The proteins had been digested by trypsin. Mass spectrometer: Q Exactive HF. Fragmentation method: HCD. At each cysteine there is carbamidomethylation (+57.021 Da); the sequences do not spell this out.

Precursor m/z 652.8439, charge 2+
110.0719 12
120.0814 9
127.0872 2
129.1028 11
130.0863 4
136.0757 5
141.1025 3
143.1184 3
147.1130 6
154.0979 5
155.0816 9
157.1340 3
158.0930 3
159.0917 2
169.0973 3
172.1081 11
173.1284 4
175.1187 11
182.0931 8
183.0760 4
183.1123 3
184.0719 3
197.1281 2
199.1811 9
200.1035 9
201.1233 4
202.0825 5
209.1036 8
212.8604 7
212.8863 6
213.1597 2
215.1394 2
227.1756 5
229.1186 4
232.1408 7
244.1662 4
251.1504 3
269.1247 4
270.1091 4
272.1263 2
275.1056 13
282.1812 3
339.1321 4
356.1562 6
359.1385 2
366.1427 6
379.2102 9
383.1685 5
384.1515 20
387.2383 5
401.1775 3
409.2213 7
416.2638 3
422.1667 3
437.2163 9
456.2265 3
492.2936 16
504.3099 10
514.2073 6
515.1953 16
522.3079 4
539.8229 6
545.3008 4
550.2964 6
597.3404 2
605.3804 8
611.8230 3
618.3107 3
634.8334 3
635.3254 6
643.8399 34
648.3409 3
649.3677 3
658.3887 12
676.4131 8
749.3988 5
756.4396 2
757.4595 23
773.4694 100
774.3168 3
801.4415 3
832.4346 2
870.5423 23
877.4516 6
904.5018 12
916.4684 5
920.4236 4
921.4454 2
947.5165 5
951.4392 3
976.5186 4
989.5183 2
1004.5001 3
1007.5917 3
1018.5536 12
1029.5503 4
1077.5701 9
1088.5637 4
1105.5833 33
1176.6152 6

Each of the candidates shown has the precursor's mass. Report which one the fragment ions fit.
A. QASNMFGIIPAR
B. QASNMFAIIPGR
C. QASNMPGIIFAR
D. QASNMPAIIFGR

Candidate D: QASNMPAIIFGR.

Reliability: confident
Peaks accounted for: {"y1 +R": 175.1187, "y2 +G": 232.1408, "y3 +F": 379.2102, "y4 +I": 492.2936, "y5 +I": 605.3804, "y6 +A": 676.4131, "y7 +P": 773.4694, "y7++": 387.2383, "y8 +M": 904.5018, "y9 +N": 1018.5536, "y10 +S": 1105.5833, "y11 +A": 1176.6152, "b2 +QA": 200.1035, "b4 +SN": 401.1775, "y1-NH3": 158.0930, "y7-NH3": 756.4396, "y10-NH3": 1088.5637, "b2-H2O": 182.0931, "b2-NH3": 183.0760, "b3-H2O": 269.1247, "b3-NH3": 270.1091, "b4-H2O": 383.1685, "b4-NH3": 384.1515, "b5-H2O": 514.2073, "b5-NH3": 515.1953, "a2": 172.1081, "precursor-H2O++": 643.8399, "int(PA-CO)": 141.1025, "int(PA)": 169.0973, "int(SN-H2O)": 184.0719, "int(II-CO)": 199.1811, "int(SN)": 202.0825, "int(II)": 227.1756, "int(PAI)": 282.1812, "Imm-F": 120.0814}